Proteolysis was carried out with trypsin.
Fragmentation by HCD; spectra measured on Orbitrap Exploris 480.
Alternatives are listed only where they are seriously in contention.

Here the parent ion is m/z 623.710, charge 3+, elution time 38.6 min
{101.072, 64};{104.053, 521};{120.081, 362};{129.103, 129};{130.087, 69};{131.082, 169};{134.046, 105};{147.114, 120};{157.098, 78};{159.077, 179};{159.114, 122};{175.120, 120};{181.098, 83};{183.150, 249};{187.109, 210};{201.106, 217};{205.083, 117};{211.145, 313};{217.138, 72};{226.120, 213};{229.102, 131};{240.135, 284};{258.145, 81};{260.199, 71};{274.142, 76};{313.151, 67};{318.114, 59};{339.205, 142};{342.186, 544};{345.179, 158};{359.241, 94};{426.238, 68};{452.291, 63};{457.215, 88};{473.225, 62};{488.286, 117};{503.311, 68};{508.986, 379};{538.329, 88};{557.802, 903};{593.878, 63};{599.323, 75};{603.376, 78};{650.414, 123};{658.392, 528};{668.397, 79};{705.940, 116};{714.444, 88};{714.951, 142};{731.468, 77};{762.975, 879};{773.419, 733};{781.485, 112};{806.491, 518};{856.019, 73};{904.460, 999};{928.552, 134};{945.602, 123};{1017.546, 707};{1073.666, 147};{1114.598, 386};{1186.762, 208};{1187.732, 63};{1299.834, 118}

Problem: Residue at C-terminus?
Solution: Lysine [K].

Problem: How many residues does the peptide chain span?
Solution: Peptide length = 17 residues.

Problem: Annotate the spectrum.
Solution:
- y1 +K, 147.11
- y2 +I, 260.20
- y5 +TEL, 603.38
- y6 +K, 731.47
- y8 +TL, 945.60
- y9 +Q, 1073.67
- y10 +L, 1186.76
- y10 2+, 593.88
- y11 +L, 1299.83
- y11 2+, 650.41
- y12 2+ +Q, 714.44
- y13 2+ +P, 762.98
- y14 2+ +S, 806.49
- y15 2+ +V, 856.02
- b2 +AS, 159.08
- b3 +V, 258.15
- b4 +S, 345.18
- y1-H2O, 129.10
- y1-NH3, 130.09
- y12-NH3 2+, 705.94
- b3-H2O, 240.14
- a2, 131.08
- SVS internal, 274.14
- SPQ internal, 313.15
- PQL internal, 339.21
- SPQL internal, 426.24
- PQLL internal, 452.29
- immonium Q, 101.07
- y12 2+ M+1, 714.95

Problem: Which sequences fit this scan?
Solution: {"ASVSPQLLQTLKTELIK": 0.99}
Looks chimeric with: MPLMDGLEALR [z=2] - y1 175.12, b2 229.10, b3 342.19, y3 359.24, b4 473.23, y4 488.29, y6 658.39, y7 773.42, y8 904.46, y9 1017.55, y10 1114.60